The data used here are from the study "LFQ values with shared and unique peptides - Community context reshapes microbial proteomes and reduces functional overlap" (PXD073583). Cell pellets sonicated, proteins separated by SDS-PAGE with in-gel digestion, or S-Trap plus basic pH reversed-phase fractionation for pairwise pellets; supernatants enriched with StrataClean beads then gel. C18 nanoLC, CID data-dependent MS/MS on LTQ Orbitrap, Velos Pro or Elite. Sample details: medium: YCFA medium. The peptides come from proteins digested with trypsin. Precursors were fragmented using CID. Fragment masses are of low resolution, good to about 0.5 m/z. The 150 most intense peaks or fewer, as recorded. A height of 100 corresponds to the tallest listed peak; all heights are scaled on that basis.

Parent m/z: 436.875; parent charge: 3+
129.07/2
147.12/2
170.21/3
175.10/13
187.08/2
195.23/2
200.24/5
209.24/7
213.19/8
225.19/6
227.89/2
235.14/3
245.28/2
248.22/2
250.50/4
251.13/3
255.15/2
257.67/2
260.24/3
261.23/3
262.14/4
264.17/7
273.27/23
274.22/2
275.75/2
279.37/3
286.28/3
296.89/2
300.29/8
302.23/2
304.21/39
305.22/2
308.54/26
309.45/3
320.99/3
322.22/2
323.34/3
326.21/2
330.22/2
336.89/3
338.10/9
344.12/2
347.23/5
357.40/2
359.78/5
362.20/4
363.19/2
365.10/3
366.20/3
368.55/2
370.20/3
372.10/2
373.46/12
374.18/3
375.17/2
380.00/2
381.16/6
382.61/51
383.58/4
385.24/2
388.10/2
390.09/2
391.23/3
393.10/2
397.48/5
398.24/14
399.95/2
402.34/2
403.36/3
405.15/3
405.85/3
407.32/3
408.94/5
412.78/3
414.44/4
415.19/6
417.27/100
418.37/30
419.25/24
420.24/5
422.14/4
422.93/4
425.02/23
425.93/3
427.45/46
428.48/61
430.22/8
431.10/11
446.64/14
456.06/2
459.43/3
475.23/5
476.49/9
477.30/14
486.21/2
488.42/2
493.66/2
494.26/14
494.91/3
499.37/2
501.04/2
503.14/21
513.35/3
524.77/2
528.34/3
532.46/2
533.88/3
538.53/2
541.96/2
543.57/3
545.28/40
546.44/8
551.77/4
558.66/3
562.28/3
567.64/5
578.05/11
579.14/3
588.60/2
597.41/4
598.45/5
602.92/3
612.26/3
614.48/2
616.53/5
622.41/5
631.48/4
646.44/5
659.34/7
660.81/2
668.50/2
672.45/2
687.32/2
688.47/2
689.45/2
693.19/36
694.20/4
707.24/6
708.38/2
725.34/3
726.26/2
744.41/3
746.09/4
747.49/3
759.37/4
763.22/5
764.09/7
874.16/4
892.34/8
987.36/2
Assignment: M[Oxidation]LTDTDAQLER
How sure: 99%
Next best: -
Modified residues: oxidation on M1 | Elemental formula: C52H89N15O22S | Calculated monoisotopic mass: 1307.6027 Da | Explained intensity: 45% | Backbone bonds with an ion: 8 of 10 | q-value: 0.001 | Protein match: Arabinogalactan oligomer / maltooligosaccharide transport system substrate-binding protein (SAMN02745229_03142, A0A1M6BE07) | Position in protein: 356-366 | Observed mass: 1307.603 Da
Fragment matches:
y3	417.27
b7²⁺	382.61
y4	545.28
y2	304.21
b6	693.19
y3 M+1	418.37
y5²⁺	308.54
y4²⁺	273.27
b9²⁺	503.14
b8²⁺	446.64
b4	477.30
b9-H2O²⁺	494.26
y1	175.10
parent-H2O³⁺	431.10
b5	578.05
b6-H2O²⁺	338.10
b8	892.34
y4 M+1	546.44
b3	362.20
b6 M+1	694.20
b5 M+1	579.14